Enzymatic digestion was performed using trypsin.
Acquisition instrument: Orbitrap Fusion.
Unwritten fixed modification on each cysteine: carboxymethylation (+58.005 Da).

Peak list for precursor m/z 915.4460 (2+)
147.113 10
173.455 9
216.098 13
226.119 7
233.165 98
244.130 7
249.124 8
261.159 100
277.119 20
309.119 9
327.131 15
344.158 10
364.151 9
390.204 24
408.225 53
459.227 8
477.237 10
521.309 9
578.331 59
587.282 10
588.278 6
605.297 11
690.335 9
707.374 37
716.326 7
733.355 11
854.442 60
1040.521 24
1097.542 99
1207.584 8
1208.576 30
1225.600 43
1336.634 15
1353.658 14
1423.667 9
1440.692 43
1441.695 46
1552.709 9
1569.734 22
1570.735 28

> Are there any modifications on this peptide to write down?
No, nothing to report.

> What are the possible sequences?
#1 LFESQQGWFEGLFNK | 99%

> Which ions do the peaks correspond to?
147.113 → y1
216.098 → SQ internal
233.165 → a2
244.130 → y2-NH3
249.124 → FE-CO internal
261.159 → b2
277.119 → FE internal
344.158 → SQQ internal
364.151 → FES internal
390.204 → b3
408.225 → y3
459.227 → b4-H2O
477.237 → b4
521.309 → y4
578.331 → y5
587.282 → b5-H2O
605.297 → b5
707.374 → y6
716.326 → b6-NH3
733.355 → b6
854.442 → y7
1040.521 → y8
1097.542 → y9
1207.584 → y10-H2O
1208.576 → y10-NH3
1225.600 → y10
1336.634 → y11-NH3
1353.658 → y11
1423.667 → y12-NH3
1440.692 → y12
1441.695 → y12 M+1
1552.709 → b13-NH3
1569.734 → b13
1570.735 → b13 M+1

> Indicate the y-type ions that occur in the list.
y1, y3, y4, y5, y6, y7, y8, y9, y10, y11 and y12.

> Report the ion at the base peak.
The peak at m/z 261.159 is b2: the first 2 residues (LF), charge 1+.

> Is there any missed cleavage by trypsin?
None.